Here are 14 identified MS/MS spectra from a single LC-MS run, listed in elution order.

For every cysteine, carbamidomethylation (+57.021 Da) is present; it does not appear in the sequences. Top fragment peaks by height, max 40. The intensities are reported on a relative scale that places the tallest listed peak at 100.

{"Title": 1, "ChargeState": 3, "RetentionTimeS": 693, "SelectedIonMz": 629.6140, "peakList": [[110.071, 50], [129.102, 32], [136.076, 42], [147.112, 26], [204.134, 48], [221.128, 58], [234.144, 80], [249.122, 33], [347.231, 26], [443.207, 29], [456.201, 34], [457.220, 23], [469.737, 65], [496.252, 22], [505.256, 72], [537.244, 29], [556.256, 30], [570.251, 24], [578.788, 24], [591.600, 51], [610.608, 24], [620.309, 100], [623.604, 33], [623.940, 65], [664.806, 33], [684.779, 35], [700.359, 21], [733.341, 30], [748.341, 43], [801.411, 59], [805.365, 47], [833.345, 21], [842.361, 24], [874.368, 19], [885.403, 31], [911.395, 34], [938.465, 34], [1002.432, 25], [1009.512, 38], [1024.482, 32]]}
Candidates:
1. GGYGSHSEVQHNDVSEGK (99%)
Ions assigned: immonium H (110.071), y1-H2O (129.102), immonium Y (136.076), y1 (147.112), y2 (204.134), y8++ (443.207), y15+++ (537.244), b11++ (570.251), y16+++ (591.600), y17+++ (610.608), parent-H2O+++ (623.604), parent-NH3+++ (623.940), y12++ (664.806), b13++ (684.779), y13++ (733.341), y7 (748.341), y15++ (805.365), b16-H2O++ (833.345), b16++ (842.361), b9 (874.368), y8 (885.403), b10 (1002.432)

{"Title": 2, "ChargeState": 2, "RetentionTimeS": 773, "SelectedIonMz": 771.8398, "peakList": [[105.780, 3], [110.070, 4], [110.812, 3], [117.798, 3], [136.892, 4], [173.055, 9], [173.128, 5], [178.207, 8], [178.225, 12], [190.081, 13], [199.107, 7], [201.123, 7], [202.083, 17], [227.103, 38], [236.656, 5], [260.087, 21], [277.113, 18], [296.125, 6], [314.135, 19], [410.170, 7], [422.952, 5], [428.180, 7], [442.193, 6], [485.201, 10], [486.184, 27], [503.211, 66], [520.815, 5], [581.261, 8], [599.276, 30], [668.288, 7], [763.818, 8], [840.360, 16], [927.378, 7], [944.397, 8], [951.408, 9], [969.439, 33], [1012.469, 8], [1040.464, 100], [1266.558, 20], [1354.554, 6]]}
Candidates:
1. LSSSSHPGSEAPESNG (90%)
Ions assigned: immonium H (110.070), y2-NH3 (173.055), a2 (173.128), y2 (190.081), internal PE-CO (199.107), b2 (201.123), internal SN (202.083), internal PE (227.103), y3-NH3 (260.087), y3 (277.113), internal PES-H2O (296.125), internal PES (314.135), internal PESN (428.180), internal PGSEA (442.193), y5-NH3 (486.184), y5 (503.211), b6-H2O (581.261), b6 (599.276), b14-H2O++ (668.288), y10-NH3 (927.378), y10 (944.397), b10-H2O (951.408), b10 (969.439), a11 (1012.469), b11 (1040.464), b13 (1266.558)

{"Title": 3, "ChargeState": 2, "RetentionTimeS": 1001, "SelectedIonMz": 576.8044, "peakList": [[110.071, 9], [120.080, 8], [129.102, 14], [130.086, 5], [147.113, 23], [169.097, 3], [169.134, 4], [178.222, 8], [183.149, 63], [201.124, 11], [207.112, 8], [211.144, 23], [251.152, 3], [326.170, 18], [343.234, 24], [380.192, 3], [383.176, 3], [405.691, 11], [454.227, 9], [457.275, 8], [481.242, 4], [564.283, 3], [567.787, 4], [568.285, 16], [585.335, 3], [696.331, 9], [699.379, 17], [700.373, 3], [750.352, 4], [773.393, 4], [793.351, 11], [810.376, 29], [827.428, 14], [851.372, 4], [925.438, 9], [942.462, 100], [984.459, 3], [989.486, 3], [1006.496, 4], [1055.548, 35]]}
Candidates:
1. PLDQNQNPVK (99%)
Ions assigned: y1-H2O (129.102), y1-NH3 (130.086), y1 (147.113), a2 (183.149), b2 (211.144), b3 (326.170), y3 (343.234), b4 (454.227), y4 (457.275), y5 (585.335), b6 (696.331), y6 (699.379), y6 isotope (700.373), b7-NH3 (793.351), b7 (810.376), y8-NH3 (925.438), y8 (942.462), b9 (1006.496), y9 (1055.548)

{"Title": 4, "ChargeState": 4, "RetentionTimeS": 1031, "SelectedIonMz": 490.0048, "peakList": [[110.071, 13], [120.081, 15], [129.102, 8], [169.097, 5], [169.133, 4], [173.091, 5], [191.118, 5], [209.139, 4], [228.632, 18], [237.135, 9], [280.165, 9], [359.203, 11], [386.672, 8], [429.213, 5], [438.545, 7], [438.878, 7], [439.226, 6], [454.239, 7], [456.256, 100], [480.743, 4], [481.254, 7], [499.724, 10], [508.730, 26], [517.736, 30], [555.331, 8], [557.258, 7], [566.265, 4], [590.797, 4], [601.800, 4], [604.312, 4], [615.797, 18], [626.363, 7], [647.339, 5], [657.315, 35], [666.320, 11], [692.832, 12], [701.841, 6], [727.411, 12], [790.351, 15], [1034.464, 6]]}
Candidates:
1. HVSPNHSSSTPVTAVPPSR (90%)
Ions assigned: immonium H (110.071), internal TA (173.091), a2 (209.139), y4++ (228.632), b2 (237.135), y3 (359.203), y4-NH3 (439.226), y4 (456.256), b10-H2O++ (508.730), b10++ (517.736), y5 (555.331), b11-H2O++ (557.258), b11++ (566.265), b12++ (615.797), y6 (626.363), b13-H2O++ (657.315), b13++ (666.320), b14-H2O++ (692.832), b14++ (701.841), y7 (727.411), b10 (1034.464)

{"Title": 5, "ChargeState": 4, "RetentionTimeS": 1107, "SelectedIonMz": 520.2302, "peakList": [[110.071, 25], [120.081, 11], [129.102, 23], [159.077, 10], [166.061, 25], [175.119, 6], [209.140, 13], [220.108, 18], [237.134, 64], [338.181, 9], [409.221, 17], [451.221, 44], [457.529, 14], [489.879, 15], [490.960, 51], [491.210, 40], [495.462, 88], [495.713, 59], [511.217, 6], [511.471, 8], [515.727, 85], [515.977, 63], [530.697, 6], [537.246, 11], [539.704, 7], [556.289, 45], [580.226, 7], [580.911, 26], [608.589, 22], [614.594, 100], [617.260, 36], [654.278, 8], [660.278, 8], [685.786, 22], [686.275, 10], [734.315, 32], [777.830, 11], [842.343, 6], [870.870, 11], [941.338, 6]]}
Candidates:
1. HTGESPHVCGDCGKFFSR (90%)
Ions assigned: immonium H (110.071), immonium F (120.081), y1 (175.119), y3 (409.221), y7++ (451.221), parent-H2O++++ (515.727), parent-NH3++++ (515.977), y9++ (537.246), y4 (556.289), y10++ (617.260)

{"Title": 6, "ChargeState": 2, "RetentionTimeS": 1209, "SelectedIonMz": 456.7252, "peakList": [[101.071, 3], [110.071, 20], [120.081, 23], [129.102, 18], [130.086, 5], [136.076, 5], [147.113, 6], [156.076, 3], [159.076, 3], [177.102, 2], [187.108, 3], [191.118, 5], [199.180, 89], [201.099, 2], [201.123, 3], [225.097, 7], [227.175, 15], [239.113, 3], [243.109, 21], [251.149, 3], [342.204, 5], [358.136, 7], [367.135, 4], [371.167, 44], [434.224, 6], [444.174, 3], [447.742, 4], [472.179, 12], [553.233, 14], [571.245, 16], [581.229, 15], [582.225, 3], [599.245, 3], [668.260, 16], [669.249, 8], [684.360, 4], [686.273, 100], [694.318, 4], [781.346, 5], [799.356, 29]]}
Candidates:
1. IIDVNDHS (99%)
Ions assigned: immonium H (110.071), a2 (199.180), y2-H2O (225.097), b2 (227.175), y2 (243.109), b3 (342.204), y3 (358.136), internal NDH (367.135), internal DVND (444.174), y4 (472.179), y5-H2O (553.233), y5 (571.245), y6-H2O (668.260), y6-NH3 (669.249), y6 (686.273), y7-H2O (781.346), y7 (799.356)

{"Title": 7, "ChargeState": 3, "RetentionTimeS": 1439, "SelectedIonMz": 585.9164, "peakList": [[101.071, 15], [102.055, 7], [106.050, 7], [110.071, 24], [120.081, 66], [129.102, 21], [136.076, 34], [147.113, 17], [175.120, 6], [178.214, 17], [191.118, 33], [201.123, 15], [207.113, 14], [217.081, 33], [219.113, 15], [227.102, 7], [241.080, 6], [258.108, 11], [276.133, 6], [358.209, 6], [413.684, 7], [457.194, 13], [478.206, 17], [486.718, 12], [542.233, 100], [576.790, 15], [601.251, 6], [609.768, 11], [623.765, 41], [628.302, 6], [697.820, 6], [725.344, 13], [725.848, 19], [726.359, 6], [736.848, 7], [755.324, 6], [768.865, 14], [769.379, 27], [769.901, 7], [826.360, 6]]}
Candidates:
1. HEHHDVAEQYFQES (90%)
Ions assigned: immonium Q (101.071), immonium E (102.055), y1 (106.050), immonium H (110.071), immonium F (120.081), immonium Y (136.076), y2-H2O (217.081), internal EQ (258.108), internal FQ (276.133), b7++ (413.684), b8++ (478.206), b9++ (542.233), b10++ (623.765), b6 (755.324), b7 (826.360)

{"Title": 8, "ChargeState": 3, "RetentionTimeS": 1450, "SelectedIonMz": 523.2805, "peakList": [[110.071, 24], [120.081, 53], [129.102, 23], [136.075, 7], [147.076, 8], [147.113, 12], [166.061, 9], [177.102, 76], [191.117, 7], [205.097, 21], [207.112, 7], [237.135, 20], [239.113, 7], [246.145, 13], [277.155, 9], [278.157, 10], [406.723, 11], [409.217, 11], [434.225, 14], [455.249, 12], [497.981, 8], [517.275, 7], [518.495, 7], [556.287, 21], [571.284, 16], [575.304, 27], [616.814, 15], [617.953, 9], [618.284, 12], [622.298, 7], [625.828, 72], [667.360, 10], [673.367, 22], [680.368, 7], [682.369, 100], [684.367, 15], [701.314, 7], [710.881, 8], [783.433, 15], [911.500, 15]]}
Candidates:
1. SNLTTHQVIHTGEK selected as M+3 (98%)
Ions assigned: immonium H (110.071), y1-H2O (129.102), y1 (147.113), internal TH (239.113), internal IHTG (409.217), y4 (434.225), y12+++ (455.249), y5 (571.284), y10++ (575.304), y11++ (625.828), y12-H2O++ (673.367), y12++ (682.369), y6 (684.367), y7 (783.433), y8 (911.500)

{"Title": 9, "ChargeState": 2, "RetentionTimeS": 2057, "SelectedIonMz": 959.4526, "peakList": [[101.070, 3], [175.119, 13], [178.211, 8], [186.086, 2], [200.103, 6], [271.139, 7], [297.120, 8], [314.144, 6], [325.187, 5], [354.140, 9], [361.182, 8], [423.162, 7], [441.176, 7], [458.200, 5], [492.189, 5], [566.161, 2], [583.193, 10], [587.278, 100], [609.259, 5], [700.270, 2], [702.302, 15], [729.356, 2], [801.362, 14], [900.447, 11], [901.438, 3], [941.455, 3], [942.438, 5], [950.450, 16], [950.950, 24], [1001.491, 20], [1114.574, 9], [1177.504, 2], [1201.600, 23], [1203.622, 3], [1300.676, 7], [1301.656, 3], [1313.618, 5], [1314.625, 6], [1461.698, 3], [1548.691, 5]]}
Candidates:
1. QGQGSCVSLTVVDPEADR (99%)
Ions assigned: a1 (101.070), y1 (175.119), b2 (186.086), b3-NH3 (297.120), b3 (314.144), b4-NH3 (354.140), y3 (361.182), b5-NH3 (441.176), b5 (458.200), y5 (587.278), b7-NH3 (700.270), y6 (702.302), y7 (801.362), y8 (900.447), y8 isotope (901.438), parent-H2O++ (950.450), parent-NH3++ (950.950), y9 (1001.491), y10 (1114.574), y11 (1201.600), y12 (1300.676), b13-H2O (1313.618), b13-H2O isotope (1314.625)

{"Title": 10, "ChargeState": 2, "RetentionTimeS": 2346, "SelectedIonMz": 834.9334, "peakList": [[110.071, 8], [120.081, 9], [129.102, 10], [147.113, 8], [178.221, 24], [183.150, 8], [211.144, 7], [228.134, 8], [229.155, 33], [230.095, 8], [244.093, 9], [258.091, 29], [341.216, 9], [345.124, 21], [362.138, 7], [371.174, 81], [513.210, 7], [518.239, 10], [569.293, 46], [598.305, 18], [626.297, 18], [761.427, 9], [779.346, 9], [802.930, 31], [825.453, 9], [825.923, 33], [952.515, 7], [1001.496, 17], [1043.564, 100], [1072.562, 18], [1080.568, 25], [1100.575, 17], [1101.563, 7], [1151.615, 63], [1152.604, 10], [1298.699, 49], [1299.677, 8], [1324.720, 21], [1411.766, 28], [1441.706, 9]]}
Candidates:
1. CPLFAQQRVPEGGPL (99%)
Ions assigned: immonium F (120.081), y2-H2O (211.144), y2 (229.155), a2 (230.095), internal EGG (244.093), b2 (258.091), b3 (371.174), b4 (518.239), y6 (569.293), parent-H2O++ (825.923), y9 (952.515), b8 (1001.496), a9 (1072.562), y10 (1080.568), b9 (1100.575), b9 isotope (1101.563), y11 (1151.615), y11 isotope (1152.604), y13 (1411.766)

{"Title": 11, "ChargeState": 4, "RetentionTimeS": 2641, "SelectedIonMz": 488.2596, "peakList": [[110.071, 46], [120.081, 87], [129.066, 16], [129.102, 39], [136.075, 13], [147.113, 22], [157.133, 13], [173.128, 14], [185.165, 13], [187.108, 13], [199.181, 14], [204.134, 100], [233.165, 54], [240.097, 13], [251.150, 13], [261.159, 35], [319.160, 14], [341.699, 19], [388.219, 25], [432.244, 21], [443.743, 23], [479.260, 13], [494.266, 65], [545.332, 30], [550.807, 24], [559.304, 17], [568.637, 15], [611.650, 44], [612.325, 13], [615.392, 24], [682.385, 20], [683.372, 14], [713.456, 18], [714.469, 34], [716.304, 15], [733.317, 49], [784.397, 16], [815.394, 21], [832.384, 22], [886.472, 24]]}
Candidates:
1. EQQHLDVLTGFHLLDGK (99%)
Ions assigned: immonium H (110.071), immonium F (120.081), y1-H2O (129.102), y1 (147.113), y2-NH3 (187.108), y2 (204.134), b2-H2O (240.097), internal HL (251.150), y3 (319.160), y6++ (341.699), y4 (432.244), y8++ (443.743), internal HLLD (479.260), y9++ (494.266), y5 (545.332), y10++ (550.807), y6 (682.385), b6-H2O (733.317), b7-H2O (832.384), y8 (886.472)

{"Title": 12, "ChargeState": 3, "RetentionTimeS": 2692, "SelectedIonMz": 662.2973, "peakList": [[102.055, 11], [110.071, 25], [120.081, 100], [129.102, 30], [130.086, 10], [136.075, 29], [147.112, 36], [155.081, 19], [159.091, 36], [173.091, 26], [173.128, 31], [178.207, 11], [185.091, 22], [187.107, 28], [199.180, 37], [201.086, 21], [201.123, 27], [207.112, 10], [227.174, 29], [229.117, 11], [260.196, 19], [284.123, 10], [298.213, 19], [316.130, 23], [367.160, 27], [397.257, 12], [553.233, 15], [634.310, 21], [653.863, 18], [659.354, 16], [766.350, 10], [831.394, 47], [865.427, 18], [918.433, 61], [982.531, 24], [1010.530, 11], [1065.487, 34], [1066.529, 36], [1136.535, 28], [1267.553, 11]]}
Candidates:
1. EATTWEMAFSGDDFHIK (99%)
Ions assigned: a1 (102.055), immonium H (110.071), immonium F (120.081), y1-H2O (129.102), y1-NH3 (130.086), y1 (147.112), immonium W (159.091), a2 (173.091), b2 (201.086), y2 (260.196), b3-H2O (284.123), internal WE (316.130), y3 (397.257), y5 (659.354), y7 (831.394), y8 (918.433), y9 (1065.487), y10 (1136.535), y11 (1267.553)

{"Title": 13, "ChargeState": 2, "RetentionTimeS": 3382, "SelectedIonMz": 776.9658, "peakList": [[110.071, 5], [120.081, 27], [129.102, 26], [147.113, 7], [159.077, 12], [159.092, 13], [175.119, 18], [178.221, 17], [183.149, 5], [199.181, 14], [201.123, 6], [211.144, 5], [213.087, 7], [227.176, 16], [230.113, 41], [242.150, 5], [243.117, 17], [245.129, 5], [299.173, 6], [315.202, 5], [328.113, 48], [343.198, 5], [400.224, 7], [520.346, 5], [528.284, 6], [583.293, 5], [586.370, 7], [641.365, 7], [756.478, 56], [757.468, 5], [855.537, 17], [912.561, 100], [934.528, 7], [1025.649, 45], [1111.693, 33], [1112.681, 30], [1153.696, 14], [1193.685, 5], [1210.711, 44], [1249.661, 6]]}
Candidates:
1. TGALGQLGVGLANLLR (99%)
Ions assigned: b2 (159.077), y1 (175.119), internal LL-CO (199.181), internal LL (227.176), b3 (230.113), internal QL (242.150), internal LGQ (299.173), a4 (315.202), b4 (343.198), b5 (400.224), b6 (528.284), y5 (586.370), b7 (641.365), y7 (756.478), y8 (855.537), y9 (912.561), y10 (1025.649), y11 (1153.696), y12-NH3 (1193.685), y12 (1210.711)

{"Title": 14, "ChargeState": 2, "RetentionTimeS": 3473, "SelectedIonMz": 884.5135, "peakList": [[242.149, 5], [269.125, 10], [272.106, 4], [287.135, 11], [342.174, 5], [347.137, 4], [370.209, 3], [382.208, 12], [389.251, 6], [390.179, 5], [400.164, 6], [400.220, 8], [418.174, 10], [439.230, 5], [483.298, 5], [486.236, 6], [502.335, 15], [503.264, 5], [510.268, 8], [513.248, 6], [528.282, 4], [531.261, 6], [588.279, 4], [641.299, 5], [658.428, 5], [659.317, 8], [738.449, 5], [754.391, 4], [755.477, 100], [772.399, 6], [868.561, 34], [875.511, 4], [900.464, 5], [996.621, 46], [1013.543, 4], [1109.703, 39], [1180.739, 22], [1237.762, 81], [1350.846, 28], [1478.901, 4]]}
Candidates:
1. MSAGALGALQLPGVLTRL (99%)
Ions assigned: internal LQ (242.149), b3-H2O (272.106), internal SAGA (287.135), b4 (347.137), internal GALQ (370.209), y3 (389.251), a5 (390.179), b5-H2O (400.164), b5 (418.174), y4 (502.335), a6 (503.264), b6-H2O (513.248), b6 (531.261), b7 (588.279), y6 (658.428), b8 (659.317), y7-NH3 (738.449), b9-H2O (754.391), y7 (755.477), b9 (772.399), y8 (868.561), parent-H2O++ (875.511), b10 (900.464), y9 (996.621), b11 (1013.543), y10 (1109.703), y11 (1180.739), y12 (1237.762), y13 (1350.846), y15 (1478.901)

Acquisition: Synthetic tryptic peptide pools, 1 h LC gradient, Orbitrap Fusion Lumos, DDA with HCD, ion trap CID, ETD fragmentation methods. The sample: run type: standard; material: synthetic tryptic peptide pool. The technique used to fragment the peptides was HCD. No biological sample was used; the peptides were synthesised.